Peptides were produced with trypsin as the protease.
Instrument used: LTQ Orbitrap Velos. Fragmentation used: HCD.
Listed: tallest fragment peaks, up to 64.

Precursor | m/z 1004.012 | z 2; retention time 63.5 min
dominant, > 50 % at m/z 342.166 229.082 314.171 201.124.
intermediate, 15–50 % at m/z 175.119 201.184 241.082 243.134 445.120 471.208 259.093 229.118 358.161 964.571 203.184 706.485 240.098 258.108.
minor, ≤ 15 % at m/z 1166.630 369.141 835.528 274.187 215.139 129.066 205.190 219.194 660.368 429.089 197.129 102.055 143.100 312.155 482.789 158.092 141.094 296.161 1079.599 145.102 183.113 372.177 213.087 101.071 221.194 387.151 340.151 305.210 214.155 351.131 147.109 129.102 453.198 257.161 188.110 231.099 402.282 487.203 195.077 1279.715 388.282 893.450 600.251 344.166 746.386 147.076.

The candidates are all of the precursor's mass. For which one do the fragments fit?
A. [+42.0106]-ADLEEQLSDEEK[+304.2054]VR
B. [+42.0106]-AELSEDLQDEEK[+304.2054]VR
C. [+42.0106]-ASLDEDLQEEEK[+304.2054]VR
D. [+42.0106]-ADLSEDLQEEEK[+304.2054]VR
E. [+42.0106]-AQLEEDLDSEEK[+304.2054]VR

[+42.0106]-ADLEEQLSDEEK[+304.2054]VR, option A. Ion matches (b and y): 12 for A, 6 for B, 6 for C, 7 for D and 7 for E.

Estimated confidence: 99%
Fragment annotation:
m/z 101.071: imm. Q
m/z 102.055: imm. E
m/z 158.092: y1-NH3
m/z 175.119: y1
m/z 183.113: int LS-H2O
m/z 201.124: int LS
m/z 215.139: int LE-CO
m/z 229.082: b2
m/z 229.118: int DL
m/z 231.099: int EE-CO
m/z 240.098: int EQ-H2O
m/z 241.082: int EE-H2O
m/z 243.134: int LE
m/z 257.161: y2-NH3
m/z 258.108: int EQ
m/z 259.093: int EE
m/z 274.187: y2
m/z 305.210: tag ion
m/z 314.171: a3
m/z 340.151: int DLE-H2O
m/z 342.166: b3
m/z 358.161: int DLE
m/z 369.141: int EEQ-H2O
m/z 372.177: int LEE
m/z 387.151: int EEQ
m/z 453.198: b4-H2O
m/z 471.208: b4
m/z 487.203: int DLEE
m/z 600.251: b5
m/z 706.485: y3
m/z 835.528: y4
m/z 964.571: y5
m/z 1079.599: y6
m/z 1166.630: y7
m/z 1279.715: y8